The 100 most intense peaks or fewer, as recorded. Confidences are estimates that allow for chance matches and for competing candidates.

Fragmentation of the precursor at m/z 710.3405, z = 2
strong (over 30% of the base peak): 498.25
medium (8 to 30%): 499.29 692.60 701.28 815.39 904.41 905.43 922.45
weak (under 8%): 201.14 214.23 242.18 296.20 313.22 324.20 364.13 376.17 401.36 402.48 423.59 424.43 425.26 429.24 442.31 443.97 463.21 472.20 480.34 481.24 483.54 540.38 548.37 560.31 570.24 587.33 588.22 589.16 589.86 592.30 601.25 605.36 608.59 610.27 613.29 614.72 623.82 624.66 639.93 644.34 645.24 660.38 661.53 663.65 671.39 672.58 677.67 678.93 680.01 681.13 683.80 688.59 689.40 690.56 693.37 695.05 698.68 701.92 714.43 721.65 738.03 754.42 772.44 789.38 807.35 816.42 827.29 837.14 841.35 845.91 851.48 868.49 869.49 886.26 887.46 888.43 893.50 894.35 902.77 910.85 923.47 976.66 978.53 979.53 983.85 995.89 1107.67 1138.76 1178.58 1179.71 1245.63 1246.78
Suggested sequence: QIAEYTTDPPER
Match probability: 0.99
Formula: C61H94N16O23
Error: -0.9 ppm
Intensity explained: 70%
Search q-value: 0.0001
Residues the ladder does not order: Q1-I2, P9-R12
Identified fragments: 296.20 [b3-NH3], 425.26 [b4-NH3], 481.24 [y4-NH3], 498.25 [y4], 499.29 [y4 isotope], 588.22 [b5-NH3], 589.16 [b5-NH3 isotope], 605.36 [b5], 613.29 [y5], 689.40 [b6-NH3], 690.56 [b6-NH3 isotope], 701.28 [precursor-H2O++], 815.39 [y7], 816.42 [y7 isotope], 904.41 [b8-H2O], 922.45 [b8], 923.47 [b8 isotope], 978.53 [y8], 979.53 [y8 isotope], 1107.67 [y9], 1178.58 [y10], 1179.71 [y10 isotope]

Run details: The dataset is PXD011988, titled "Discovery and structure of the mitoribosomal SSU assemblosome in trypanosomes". The analysed material came from Trypanosoma brucei brucei TREU927. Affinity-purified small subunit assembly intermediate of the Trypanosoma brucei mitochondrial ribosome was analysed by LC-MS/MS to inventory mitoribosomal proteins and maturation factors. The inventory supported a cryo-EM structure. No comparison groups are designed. Cleavage enzyme: trypsin. The experiment used LTQ Orbitrap Elite as its mass spectrometer. MS2 resolution: low (0.5 m/z tolerance).